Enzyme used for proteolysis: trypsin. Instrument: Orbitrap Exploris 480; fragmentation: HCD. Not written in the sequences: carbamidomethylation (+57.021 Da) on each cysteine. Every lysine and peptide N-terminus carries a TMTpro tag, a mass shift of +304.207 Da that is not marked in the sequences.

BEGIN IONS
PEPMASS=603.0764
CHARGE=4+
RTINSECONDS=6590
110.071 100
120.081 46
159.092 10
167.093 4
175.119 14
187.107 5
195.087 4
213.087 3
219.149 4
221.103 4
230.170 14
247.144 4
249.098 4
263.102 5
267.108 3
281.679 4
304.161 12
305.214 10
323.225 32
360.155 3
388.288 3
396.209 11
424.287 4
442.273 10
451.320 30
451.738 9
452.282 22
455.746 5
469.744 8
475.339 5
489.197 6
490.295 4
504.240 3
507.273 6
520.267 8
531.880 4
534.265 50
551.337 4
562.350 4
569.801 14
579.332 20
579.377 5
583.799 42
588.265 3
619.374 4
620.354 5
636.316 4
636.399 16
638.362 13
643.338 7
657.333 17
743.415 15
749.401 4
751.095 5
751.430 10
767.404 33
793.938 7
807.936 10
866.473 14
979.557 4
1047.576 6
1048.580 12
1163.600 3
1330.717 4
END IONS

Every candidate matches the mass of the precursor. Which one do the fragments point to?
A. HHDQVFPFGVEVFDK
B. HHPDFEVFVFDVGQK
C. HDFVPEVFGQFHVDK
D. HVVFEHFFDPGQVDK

B, sequence HHPDFEVFVFDVGQK.

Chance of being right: 99%
What each peak is: 110.071 [immonium H], 120.081 [immonium F], 213.087 [internal PD], 219.149 [internal VF-CO], 247.144 [internal VF], 263.102 [internal DF], 281.679 [y2-NH3^2], 305.214 [cleaved tag], 360.155 [internal PDF], 396.209 [b4^2], 442.273 [b1], 451.320 [y1], 469.744 [b5^2], 489.197 [internal PDFE], 534.265 [b6^2], 551.337 [a2], 562.350 [y2-NH3], 579.332 [b2], 579.377 [y2], 583.799 [b7^2], 588.265 [internal PDFEV], 619.374 [y3-NH3], 636.399 [y3], 657.333 [b8^2], 979.557 [y6-H2O]